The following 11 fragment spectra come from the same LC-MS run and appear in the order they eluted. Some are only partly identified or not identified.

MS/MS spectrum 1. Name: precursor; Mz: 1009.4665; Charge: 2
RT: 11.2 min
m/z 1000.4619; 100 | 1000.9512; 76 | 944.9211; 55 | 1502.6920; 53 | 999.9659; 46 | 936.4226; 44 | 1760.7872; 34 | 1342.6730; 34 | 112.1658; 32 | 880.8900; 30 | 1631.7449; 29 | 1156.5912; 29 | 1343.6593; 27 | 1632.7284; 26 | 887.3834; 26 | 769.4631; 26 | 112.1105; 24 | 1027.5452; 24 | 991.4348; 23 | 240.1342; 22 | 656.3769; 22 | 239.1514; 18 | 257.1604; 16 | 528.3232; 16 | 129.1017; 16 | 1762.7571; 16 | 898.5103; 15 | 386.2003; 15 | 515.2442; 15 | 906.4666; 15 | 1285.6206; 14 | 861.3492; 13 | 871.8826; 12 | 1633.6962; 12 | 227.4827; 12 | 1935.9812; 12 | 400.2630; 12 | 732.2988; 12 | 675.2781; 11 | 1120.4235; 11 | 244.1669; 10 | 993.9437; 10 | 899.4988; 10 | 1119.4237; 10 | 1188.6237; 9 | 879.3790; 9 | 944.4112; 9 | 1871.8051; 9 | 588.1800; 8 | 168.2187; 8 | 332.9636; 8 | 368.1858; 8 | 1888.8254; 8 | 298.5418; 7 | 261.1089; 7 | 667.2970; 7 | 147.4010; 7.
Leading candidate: KQEEC(+57.02)GEEEELQQRPK via the M+1 peak
Estimated confidence: 99%
Molecular formula: C81H133N25O33S
Annotation: 1000.4619 precursor-NH3^2, 944.9211 y15^2, 1502.6920 y12, 999.9659 precursor-H2O^2, 936.4226 y15-NH3^2, 1760.7872 y14, 1342.6730 y11, 880.8900 y14^2, 1631.7449 y13, 1156.5912 y9, 887.3834 b14^2, 769.4631 y6, 1027.5452 y8, 240.1342 b2-NH3, 656.3769 y5, 239.1514 b2-H2O, 257.1604 b2, 528.3232 y4, 129.1017 y1-H2O, 898.5103 y7, 386.2003 b3, 515.2442 b4, 1285.6206 y10, 861.3492 b7, 871.8826 y14-H2O^2, 400.2630 y3, 732.2988 b6, 675.2781 b5, 1120.4235 b9 iso1, 244.1669 y2, 1119.4237 b9, 1871.8051 y15-NH3, 368.1858 b3-H2O, 1888.8254 y15

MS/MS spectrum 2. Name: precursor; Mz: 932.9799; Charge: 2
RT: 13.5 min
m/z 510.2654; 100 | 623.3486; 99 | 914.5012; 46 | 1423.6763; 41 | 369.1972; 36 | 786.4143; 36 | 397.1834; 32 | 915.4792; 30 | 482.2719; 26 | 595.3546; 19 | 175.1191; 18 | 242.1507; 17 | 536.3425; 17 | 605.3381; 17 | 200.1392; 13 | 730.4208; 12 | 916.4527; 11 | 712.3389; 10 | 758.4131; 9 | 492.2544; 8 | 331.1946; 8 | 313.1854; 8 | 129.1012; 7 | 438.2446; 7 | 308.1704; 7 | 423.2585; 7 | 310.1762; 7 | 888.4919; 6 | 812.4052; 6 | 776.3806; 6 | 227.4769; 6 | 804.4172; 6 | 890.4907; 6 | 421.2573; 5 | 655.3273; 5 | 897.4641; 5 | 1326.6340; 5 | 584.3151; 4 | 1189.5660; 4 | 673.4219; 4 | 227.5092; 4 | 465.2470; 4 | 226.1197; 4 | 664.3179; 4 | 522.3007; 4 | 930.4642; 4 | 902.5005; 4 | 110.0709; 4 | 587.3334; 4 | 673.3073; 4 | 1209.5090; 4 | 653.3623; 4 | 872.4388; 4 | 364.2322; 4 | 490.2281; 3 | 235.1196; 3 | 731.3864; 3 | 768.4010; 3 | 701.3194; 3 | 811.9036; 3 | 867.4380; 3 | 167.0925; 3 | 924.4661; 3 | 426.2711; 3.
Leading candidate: LQAKPHC(+57.02)VAQEEQGLR via the M+1 peak
Estimated confidence: 90%
Molecular formula: C78H130N26O25S
Annotation: 1423.6763 y12, 175.1191 y1, 242.1507 b2, 712.3389 y12^2, 313.1854 b3, 812.4052 y14^2 iso1, 776.3806 y13^2, 1326.6340 y11, 584.3151 y5-H2O, 1189.5660 y10, 930.4642 y8, 110.0709 H immonium, 811.9036 y14^2, 867.4380 y15-NH3^2

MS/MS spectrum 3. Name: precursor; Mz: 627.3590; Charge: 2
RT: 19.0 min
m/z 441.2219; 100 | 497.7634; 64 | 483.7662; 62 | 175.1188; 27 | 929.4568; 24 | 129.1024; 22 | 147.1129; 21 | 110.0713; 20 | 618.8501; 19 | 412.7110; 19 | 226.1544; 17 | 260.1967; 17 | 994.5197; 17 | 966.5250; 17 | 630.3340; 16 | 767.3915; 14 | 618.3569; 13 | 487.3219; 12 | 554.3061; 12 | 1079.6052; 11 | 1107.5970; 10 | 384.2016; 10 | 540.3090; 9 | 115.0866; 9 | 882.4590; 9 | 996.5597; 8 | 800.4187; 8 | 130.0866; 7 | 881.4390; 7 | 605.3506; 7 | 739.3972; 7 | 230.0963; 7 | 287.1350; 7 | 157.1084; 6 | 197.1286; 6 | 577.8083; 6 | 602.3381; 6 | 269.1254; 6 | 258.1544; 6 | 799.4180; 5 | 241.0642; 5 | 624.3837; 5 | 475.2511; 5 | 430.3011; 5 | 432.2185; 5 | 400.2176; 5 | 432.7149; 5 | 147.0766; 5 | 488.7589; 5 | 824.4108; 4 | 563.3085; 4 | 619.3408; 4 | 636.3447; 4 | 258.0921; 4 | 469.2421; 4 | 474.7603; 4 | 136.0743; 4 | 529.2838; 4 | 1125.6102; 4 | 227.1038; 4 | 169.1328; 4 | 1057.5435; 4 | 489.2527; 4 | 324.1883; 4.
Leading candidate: RTPFGAHGGLLK
Estimated confidence: 75%
Annotation: 441.2219 b9^2, 497.7634 b10^2, 129.1024 y1-H2O, 147.1129 y1, 110.0713 H immonium, 618.8501 precursor-NH3^2, 412.7110 b8^2, 260.1967 y2, 994.5197 b10, 966.5250 a10, 630.3340 b6, 767.3915 b7, 618.3569 precursor-H2O^2, 487.3219 y5, 554.3061 b11^2, 1079.6052 y11-H2O, 1107.5970 b11, 384.2016 b7^2, 540.3090 y11-H2O^2, 996.5597 y10, 130.0866 y1-NH3, 881.4390 b9, 739.3972 a7, 602.3381 a6, 258.1544 b2, 624.3837 y6, 430.3011 y4, 432.2185 b9-H2O^2, 488.7589 b10-H2O^2, 824.4108 b8, 489.2527 b10-NH3^2

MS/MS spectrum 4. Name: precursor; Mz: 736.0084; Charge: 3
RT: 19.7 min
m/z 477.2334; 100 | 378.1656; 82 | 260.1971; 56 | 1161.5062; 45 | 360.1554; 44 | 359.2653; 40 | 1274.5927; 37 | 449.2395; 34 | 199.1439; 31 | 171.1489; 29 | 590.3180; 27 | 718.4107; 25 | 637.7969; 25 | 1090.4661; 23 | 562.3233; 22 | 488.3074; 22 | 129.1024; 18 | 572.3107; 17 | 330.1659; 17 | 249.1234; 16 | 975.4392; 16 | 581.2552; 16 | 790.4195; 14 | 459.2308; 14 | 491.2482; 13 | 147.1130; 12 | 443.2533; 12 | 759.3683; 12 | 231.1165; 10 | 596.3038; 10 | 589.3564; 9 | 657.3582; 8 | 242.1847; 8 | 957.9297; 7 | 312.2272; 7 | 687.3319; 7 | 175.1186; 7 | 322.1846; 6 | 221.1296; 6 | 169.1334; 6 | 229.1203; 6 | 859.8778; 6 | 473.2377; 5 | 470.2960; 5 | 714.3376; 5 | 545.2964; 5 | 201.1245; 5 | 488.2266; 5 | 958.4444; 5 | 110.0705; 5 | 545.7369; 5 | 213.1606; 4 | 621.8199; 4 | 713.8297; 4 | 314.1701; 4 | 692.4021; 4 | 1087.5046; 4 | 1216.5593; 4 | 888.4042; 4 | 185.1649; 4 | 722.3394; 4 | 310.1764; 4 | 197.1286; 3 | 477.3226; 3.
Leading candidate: YKPVC(+57.02)N(+0.98)QVEC(+57.02)HPYLNQR
Estimated confidence: 65%
Annotation: 790.4195 y6, 957.9297 y15^2, 175.1186 y1, 859.8778 y13^2, 714.3376 y11-NH3^2 iso1, 110.0705 H immonium, 713.8297 y11-NH3^2, 1087.5046 y8, 1216.5593 y9, 722.3394 y11^2

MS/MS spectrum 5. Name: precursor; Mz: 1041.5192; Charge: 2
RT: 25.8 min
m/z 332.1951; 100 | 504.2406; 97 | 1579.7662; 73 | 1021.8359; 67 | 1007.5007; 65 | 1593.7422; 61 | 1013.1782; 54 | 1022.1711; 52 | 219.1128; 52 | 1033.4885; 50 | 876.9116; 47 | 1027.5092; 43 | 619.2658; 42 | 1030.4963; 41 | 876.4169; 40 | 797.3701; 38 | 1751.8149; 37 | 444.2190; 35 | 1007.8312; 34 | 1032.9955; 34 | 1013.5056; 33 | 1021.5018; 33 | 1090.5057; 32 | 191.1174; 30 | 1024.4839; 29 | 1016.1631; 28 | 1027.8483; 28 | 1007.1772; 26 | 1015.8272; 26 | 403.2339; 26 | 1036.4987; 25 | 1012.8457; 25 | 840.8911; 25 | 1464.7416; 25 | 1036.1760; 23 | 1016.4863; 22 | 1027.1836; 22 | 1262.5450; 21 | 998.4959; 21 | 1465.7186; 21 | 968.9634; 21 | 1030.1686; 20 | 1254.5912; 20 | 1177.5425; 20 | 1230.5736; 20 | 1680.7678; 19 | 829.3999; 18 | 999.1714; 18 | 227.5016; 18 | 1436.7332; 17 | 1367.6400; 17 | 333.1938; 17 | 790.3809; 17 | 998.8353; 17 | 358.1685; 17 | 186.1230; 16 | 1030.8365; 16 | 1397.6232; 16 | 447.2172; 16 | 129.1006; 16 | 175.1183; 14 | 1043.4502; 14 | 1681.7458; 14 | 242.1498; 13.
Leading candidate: AFLASPEHMNRPINGNGKQ(+0.98)
Estimated confidence: 30%
Runners-up: AFLASPEHMNRPINGN(+0.98)GKQ, probability 15%
Annotation, taking the likeliest candidate: 332.1951 b3, 504.2406 y5, 219.1128 b2, 1033.4885 precursor-NH3^2 iso1, 1032.9955 precursor-NH3^2, 191.1174 a2, 403.2339 b4, 1464.7416 b13, 447.2172 y4

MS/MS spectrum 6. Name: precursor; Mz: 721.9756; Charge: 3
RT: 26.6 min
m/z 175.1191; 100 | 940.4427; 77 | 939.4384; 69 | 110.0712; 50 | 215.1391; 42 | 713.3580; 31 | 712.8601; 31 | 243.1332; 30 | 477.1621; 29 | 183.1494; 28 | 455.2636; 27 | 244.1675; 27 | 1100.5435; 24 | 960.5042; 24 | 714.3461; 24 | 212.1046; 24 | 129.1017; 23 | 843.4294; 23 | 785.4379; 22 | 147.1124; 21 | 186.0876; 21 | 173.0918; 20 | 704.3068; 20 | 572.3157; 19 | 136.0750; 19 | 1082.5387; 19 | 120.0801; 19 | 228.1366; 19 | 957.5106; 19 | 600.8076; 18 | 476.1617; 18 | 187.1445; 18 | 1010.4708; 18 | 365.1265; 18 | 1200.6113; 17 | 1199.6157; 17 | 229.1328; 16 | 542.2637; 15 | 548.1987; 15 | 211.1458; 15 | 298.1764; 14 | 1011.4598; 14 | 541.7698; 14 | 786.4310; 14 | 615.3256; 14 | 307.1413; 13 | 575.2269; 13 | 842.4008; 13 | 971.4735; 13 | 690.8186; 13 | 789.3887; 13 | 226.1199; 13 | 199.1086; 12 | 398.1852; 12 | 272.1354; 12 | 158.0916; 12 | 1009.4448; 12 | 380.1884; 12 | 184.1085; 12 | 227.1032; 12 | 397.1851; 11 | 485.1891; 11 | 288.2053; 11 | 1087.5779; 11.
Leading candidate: MTNNNYDC(+57.02)PLPEEEPNPK via the M+2 peak
Estimated confidence: 75%
Annotation: 940.4427 y8 iso1, 939.4384 y8, 713.3580 y6, 455.2636 y4, 244.1675 y2, 129.1017 y1-H2O, 147.1124 y1, 704.3068 y12-NH3^2, 136.0750 Y immonium, 228.1366 y4^2, 575.2269 b5, 842.4008 y7

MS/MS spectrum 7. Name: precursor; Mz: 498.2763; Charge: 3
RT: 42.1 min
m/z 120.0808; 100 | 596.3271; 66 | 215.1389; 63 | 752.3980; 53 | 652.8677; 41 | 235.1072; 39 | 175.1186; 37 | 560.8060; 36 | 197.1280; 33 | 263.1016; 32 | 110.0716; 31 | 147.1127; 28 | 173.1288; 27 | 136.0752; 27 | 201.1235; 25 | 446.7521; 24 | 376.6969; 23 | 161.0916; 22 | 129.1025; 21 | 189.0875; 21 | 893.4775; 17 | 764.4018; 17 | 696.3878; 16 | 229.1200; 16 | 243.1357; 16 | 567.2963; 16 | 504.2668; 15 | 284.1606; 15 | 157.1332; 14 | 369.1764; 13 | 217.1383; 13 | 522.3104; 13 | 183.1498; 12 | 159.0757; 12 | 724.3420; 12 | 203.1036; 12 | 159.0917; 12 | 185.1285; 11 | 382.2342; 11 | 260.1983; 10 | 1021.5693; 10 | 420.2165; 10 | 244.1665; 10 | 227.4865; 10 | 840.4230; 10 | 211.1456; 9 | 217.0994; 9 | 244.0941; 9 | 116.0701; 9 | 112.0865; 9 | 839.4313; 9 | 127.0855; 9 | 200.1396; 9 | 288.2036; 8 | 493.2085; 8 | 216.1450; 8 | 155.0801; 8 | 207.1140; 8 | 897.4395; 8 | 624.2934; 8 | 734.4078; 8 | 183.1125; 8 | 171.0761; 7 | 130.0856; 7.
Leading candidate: TSLALDESLFR(+28.03)GR
Estimated confidence: 80%
Annotation: 120.0808 F immonium, 596.3271 y10^2, 652.8677 y11^2, 175.1186 y1, 560.8060 y9^2, 446.7521 y7^2, 161.0916 a2, 189.0875 b2, 696.3878 y12^2, 504.2668 y8^2, 284.1606 b3-H2O, 382.2342 y6^2, 112.0865 R-NH3 immonium, 171.0761 b2-H2O

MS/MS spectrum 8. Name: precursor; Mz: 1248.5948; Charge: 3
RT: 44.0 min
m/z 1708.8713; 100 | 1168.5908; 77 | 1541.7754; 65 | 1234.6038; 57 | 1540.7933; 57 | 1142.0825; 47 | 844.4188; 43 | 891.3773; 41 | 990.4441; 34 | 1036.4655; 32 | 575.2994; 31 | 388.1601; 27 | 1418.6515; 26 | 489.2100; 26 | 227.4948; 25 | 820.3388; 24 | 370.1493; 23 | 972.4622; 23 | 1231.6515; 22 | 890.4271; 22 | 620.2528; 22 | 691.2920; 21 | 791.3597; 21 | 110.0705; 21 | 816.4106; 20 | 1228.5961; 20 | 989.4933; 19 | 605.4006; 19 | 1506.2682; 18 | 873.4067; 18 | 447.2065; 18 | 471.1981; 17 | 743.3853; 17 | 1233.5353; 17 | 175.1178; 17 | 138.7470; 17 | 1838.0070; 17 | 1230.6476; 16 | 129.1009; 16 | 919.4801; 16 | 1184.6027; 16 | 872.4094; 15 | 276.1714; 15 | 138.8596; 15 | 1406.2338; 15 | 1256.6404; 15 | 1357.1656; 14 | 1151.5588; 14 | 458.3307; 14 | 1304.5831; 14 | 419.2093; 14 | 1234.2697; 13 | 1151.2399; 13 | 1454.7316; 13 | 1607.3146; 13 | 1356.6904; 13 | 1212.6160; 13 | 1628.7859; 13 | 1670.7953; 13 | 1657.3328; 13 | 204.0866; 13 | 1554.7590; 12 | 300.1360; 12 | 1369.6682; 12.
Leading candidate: YSHTMAEAVNEARPMAFKPAPFQPVQPEESQVR via the M+1 peak
Estimated confidence: 65%
Runners-up: YSHTMAEAVN(+0.98)EARPMAFKPAPFQPVQPEESQVR, probability 20%
The 1 Da shift has two readings: isotope or deamidation.
Annotation, taking the likeliest candidate: 1708.8713 y15, 1168.5908 y10, 1540.7933 y13, 1142.0825 y20^2, 844.4188 y7, 891.3773 b8, 990.4441 b9, 575.2994 int(PMAFK), 388.1601 b3, 489.2100 b4, 820.3388 b7, 370.1493 b3-H2O, 972.4622 y8, 620.2528 b5, 691.2920 b6, 110.0705 H immonium, 447.2065 int(PMAF), 471.1981 b4-H2O, 1233.5353 b11, 175.1178 y1, 276.1714 int(FK), 1151.5588 y10-NH3, 1304.5831 b12, 1554.7590 b28-NH3^2

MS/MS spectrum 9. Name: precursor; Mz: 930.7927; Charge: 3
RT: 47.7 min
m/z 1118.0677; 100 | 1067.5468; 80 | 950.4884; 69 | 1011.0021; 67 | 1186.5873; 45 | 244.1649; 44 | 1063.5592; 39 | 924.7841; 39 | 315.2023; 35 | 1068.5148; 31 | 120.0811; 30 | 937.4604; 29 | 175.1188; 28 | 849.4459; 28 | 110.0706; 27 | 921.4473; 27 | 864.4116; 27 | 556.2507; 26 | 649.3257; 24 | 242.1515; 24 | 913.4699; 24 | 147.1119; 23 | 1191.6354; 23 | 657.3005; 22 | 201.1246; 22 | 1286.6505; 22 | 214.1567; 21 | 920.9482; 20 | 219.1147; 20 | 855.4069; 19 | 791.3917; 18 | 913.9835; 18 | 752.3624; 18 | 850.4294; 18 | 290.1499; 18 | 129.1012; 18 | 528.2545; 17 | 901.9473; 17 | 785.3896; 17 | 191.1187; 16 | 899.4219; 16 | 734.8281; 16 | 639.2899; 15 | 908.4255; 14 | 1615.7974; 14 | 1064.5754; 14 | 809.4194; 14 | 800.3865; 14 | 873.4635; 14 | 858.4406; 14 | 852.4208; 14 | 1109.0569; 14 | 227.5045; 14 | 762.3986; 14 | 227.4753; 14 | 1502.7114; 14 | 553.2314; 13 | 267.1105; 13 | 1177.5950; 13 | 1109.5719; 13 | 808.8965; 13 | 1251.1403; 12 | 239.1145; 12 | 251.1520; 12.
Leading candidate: unassigned

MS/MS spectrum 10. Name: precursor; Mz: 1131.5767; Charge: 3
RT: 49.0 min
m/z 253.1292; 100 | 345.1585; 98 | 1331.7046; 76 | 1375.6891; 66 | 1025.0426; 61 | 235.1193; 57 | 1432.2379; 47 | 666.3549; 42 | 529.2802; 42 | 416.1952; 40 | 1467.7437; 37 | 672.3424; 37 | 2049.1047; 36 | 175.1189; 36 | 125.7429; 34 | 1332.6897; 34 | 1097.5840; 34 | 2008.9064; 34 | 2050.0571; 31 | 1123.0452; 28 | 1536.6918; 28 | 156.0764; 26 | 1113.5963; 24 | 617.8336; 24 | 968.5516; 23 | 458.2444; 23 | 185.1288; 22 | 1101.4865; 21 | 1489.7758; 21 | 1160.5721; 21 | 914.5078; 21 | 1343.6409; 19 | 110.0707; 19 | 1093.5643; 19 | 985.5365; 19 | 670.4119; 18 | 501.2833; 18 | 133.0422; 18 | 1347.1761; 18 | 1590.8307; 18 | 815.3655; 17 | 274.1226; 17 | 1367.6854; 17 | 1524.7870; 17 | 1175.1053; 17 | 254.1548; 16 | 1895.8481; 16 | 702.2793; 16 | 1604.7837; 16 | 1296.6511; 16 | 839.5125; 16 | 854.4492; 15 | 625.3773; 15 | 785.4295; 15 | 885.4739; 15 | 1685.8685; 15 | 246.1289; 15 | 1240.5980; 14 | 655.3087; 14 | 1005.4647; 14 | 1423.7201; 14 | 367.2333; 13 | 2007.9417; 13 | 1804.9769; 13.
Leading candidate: IAC(+57.02)LALGTNEYHPFTLTSAPHEETLSLHIR via the M+1 peak
Estimated confidence: 99%
Molecular formula: C151H235N41O46S
Annotation: 345.1585 b3, 1331.7046 y11, 1375.6891 y24^2, 1025.0426 y18^2, 235.1193 int(HP), 1432.2379 y25^2, 666.3549 y11^2, 529.2802 b5, 416.1952 int(AC(+57.02)LA), 1467.7437 y26^2, 2049.1047 y18, 175.1189 y1, 1097.5840 y9, 617.8336 y10^2, 968.5516 y8, 458.2444 b4, 185.1288 b2, 1489.7758 y13, 1343.6409 b12, 110.0707 H immonium, 1093.5643 y19^2, 501.2833 a5, 133.0422 C(cam) immonium, 1347.1761 y23^2, 1590.8307 y14, 274.1226 int(C(+57.02)L), 1175.1053 y20^2, 1296.6511 y22^2, 839.5125 y7, 625.3773 y5, 246.1289 int(C(+57.02)L-CO), 1423.7201 y25-NH3^2, 1804.9769 y16

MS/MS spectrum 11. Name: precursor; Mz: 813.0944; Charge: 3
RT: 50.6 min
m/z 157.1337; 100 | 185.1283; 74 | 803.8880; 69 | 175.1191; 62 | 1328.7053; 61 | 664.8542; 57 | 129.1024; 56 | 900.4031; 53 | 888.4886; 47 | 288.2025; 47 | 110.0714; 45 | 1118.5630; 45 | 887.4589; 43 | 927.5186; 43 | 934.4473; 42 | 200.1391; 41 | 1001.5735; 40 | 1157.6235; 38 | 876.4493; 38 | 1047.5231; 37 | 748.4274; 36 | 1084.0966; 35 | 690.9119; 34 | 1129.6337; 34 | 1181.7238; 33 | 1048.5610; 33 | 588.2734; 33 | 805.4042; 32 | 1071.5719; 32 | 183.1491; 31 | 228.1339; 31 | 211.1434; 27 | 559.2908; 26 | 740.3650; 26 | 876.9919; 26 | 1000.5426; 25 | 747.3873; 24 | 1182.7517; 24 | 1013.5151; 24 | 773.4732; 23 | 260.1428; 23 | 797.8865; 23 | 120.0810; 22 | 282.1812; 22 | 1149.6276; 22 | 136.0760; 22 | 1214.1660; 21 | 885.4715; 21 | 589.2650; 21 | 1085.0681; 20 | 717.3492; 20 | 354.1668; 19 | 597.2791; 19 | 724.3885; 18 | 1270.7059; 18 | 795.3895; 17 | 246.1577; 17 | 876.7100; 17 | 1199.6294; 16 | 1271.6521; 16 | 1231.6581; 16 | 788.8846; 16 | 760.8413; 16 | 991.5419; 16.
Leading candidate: DALGRPHQC(+57.02)GTIQLDFQLPLR via the M+2 peak
Estimated confidence: 90%
Molecular formula: C106H171N33O31S
Annotation: 175.1191 y1, 888.4886 y7, 288.2025 y2, 110.0714 H immonium, 1001.5735 y8, 1129.6337 y9, 588.2734 b11-H2O^2, 747.3873 b7, 773.4732 y6, 120.0810 F immonium, 597.2791 b11^2

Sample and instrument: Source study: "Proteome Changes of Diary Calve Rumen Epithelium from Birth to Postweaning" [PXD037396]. Sample: Bos taurus. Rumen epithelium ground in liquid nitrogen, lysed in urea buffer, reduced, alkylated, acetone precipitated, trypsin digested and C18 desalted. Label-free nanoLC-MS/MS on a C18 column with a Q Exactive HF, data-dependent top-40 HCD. Recorded for this sample: strain: Holstein; material: rumen epithelium. enzyme=trypsin. Instrument used: Q Exactive HF. Fragmentation used: HCD.